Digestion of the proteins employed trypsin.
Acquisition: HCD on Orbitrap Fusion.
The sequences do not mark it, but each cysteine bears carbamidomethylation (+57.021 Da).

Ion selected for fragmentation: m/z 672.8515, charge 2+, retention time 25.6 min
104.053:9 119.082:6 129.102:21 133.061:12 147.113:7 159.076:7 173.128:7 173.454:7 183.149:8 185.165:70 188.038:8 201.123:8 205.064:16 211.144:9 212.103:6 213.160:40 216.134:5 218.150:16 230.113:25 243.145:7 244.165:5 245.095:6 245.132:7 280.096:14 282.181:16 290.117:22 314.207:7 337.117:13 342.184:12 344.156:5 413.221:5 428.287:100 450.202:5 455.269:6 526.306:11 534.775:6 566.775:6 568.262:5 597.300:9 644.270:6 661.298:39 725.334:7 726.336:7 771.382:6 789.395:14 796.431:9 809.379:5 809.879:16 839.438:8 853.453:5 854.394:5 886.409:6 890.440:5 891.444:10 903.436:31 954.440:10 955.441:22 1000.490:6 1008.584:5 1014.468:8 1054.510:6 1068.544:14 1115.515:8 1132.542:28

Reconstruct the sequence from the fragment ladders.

Precursor at m/z 672.8515 and 2+, hence neutral mass 1343.688 Da.

y-ion series, C-terminus onward, starting at 19.018 (water plus a proton):
y1 133.061: +114.043 = N
y2 280.096: +147.035 = M(+15.99)
y3 337.117: +57.021 = G
y4 450.202: +113.085 = L/I
y6 661.298: +211.096 = tentatively N + P, order unknown
y7 789.395: +128.097 = K
y8 903.436: +114.041 = N
y10 1132.542: +229.106 = tentatively Q + T, order unknown
The last y ion falls 212.15 short of MH+, which corresponds to tentatively L/I + V, order unknown

Here is the b series, read from the N-terminus and starting from a proton (1.007):
b2 213.160: +212.153 = tentatively L/I + V, order unknown
b3 314.207: +101.047 = T
b 1008.584: +694.377 = an open gap
From: last b ion; to: whole peptide (MH+ - H2O); difference: 318.10 = an open gap

Joining the ladders at b 314.207 and y 903.436: 128.06 = Q

Sequence with mass gaps: {212.153}TQNK{211.096}LGM[Oxidation]N. Read L as L or I.

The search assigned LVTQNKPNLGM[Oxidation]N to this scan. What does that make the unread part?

The gap of 212.153 is LV, calculated 212.152.
The gap of 211.096 is PN, calculated 211.096.
The peptide's calculated mass is 1343.687 Da.

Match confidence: secure, 99%
Interpreted peaks: 104.05 -> imm M; 133.06 -> y1+; 185.17 -> a2+; 213.16 -> b2+; 280.10 -> y2+; 314.21 -> b3+; 337.12 -> y3+; 344.16 -> TQN internal; 450.20 -> y4+; 534.78 -> y10-CH4SO++; 566.78 -> y10++; 597.30 -> y6-CH4SO+; 644.27 -> y6-NH3+; 661.30 -> y6+; 789.40 -> y7+; 839.44 -> y8-CH4SO+; 886.41 -> y8-NH3+; 903.44 -> y8+; 1008.58 -> b9+; 1014.47 -> y9-NH3+; 1068.54 -> y10-CH4SO+; 1115.52 -> y10-NH3+; 1132.54 -> y10+